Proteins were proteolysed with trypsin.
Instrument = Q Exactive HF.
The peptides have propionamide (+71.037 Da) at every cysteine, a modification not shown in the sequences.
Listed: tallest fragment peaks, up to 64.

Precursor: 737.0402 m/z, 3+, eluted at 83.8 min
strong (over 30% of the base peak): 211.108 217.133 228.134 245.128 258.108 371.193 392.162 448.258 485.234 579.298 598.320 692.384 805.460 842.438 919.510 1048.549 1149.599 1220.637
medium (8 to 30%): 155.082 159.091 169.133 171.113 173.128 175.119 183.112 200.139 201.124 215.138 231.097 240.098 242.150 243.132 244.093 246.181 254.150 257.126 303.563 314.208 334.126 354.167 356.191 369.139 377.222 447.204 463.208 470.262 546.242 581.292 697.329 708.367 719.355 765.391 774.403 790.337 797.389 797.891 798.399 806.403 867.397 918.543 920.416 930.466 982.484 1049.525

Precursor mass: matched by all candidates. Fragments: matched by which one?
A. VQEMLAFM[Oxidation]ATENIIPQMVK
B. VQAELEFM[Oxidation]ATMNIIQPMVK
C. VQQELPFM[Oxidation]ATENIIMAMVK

Option C: VQQELPFM[Oxidation]ATENIIMAMVK.

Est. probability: 0.99
Fragment matches: y2 246.18, y3 377.22, y4 448.26, y5 579.30, y6 692.38, y7 805.46, y8 919.51, y9 1048.55, y10 1149.60, y11 1220.64, y14++ 806.40, b2 228.13, b3 356.19, b4 485.23, b5 598.32, b7 842.44, y14-CH4SO++ 774.40, y14-H2O++ 797.39, y14-NH3++ 797.89, y17-H2O++ 982.48, b2-NH3 211.11, b5-NH3 581.29, a2 200.14, EL-CO internal 215.14, PF-CO internal 217.13, TE internal 231.10, QE-H2O internal 240.10, EL internal 243.13, EN internal 244.09, PF internal 245.13, QQ internal 257.13, QE internal 258.11, MAM internal 334.13, QEL internal 371.19, PFM[Oxidation] internal 392.16, ENII internal 470.26, y14-NH3++ iso1 798.40